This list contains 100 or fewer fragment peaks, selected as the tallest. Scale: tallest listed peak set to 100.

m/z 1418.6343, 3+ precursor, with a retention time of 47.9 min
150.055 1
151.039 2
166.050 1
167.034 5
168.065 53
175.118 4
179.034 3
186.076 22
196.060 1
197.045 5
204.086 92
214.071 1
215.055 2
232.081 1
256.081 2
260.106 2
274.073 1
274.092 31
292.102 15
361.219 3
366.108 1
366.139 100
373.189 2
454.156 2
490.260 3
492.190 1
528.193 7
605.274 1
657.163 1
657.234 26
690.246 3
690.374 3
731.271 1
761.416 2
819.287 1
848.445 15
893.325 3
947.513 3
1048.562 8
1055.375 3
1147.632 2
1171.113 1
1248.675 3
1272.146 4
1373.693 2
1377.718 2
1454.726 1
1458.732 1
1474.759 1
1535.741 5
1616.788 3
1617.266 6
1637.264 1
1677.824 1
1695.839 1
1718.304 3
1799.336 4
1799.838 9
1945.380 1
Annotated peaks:
175.118  y1 +R
947.513  b7
1048.562  b8 +T
1147.632  b9 +V
761.416  b12(2+) +LNF
168.065  oxonium HexNAc-2H2O
186.076  oxonium HexNAc-H2O
204.086  oxonium HexNAc
274.092  oxonium NeuAc-H2O
292.102  oxonium NeuAc
366.139  oxonium HexHexNAc
528.193  oxonium Hex2HexNAc
657.234  oxonium HexHexNAcNeuAc
1272.146  Y0(2+)
1373.693  Y1(2+)
1718.304  Y5(2+)
Ranking:
#1 KLQHFHRTVLNFSSATDLLC[Carbamidomethyl]R plus an N-glycan near 1711 Da; its composition is open (90%)
Neutral mass: 4252.881 Da

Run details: Digestion protease: trypsin. These are HCD spectra.